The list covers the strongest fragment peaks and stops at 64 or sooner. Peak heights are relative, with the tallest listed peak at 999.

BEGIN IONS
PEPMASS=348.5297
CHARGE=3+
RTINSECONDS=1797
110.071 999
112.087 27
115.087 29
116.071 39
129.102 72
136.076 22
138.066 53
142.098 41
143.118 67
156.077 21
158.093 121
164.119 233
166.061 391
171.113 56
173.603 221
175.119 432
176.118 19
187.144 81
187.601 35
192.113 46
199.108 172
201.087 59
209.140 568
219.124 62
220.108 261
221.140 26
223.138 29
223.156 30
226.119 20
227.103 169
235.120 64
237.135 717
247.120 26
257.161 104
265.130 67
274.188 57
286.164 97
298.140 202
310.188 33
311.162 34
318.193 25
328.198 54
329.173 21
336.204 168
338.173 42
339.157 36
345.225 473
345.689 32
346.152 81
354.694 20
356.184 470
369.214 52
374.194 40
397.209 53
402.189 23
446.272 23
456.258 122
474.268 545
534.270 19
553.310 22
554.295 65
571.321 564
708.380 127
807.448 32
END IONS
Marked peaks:
m/z 110.07: immonium H
m/z 112.09: immonium R-17
m/z 143.12: int AV-28
m/z 158.09: y1-17
m/z 171.11: int AV
m/z 175.12: y1
m/z 199.11: int PE-28
m/z 201.09: int EA
m/z 209.14: a2
m/z 219.12: b2-18
m/z 227.10: int PE
m/z 235.12: int HP
m/z 237.14: b2
m/z 257.16: y2-17
m/z 274.19: y2
m/z 286.16: y5^2
m/z 298.14: int PEA
m/z 318.19: b3-18
m/z 328.20: y3-17
m/z 336.20: b3
m/z 345.23: y3
m/z 345.69: y6-18^2
m/z 354.69: y6^2
m/z 374.19: int HVH
m/z 397.21: int PEAV
m/z 456.26: y4-18
m/z 474.27: y4
m/z 553.31: y5-18
m/z 554.30: y5-17
m/z 571.32: y5
m/z 708.38: y6
m/z 807.45: y7
Best candidate: VHVHPEAVR
Assignment confidence: high, 99%
Modified residues: none; Molecular formula: C46H74N16O12; Calculated mass: 1042.5672 Da; Precursor error: +0.1 ppm; Intensity explained: 71%

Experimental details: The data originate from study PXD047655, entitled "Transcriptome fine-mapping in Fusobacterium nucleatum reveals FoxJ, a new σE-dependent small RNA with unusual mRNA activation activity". The origin of the sample is Fusobacterium nucleatum subsp. nucleatum ATCC 23726. The peptides result from digestion with trypsin. Note that the data were acquired on Orbitrap Fusion with HCD fragmentation.